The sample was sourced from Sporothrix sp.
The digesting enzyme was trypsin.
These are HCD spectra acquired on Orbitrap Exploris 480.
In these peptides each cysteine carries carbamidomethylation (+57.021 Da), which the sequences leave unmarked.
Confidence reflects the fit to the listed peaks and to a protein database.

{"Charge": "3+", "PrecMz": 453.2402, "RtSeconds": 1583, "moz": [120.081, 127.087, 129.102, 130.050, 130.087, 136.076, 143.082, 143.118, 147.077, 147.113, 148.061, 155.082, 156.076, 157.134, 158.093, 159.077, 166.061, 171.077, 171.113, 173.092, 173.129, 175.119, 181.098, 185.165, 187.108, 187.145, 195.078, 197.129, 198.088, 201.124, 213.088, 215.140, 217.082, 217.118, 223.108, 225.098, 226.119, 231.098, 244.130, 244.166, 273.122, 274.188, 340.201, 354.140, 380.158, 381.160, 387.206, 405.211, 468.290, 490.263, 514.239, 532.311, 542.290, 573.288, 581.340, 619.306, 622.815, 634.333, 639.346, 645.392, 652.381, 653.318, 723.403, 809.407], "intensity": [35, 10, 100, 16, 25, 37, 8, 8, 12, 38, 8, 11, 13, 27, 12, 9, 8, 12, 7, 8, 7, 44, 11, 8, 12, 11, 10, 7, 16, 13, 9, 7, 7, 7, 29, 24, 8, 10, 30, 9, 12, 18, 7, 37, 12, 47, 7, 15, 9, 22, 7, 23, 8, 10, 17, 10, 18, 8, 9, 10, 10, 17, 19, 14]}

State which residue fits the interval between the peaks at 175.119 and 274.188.
They sit 99.069 apart, and that matches valine (V) (residue mass 99.068).

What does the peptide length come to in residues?
Its length is 12 residues.

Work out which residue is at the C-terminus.
Arginine, R.

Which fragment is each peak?
158.093 = y1-17, 175.119 = y1, 185.165 = a2, 274.188 = y2, 490.263 = y4, 573.288 = y10^2+, 581.340 = b5, 619.306 = y5, 622.815 = y11^2+, 652.381 = b6

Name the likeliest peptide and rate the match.
IVRPDASESEVR - secure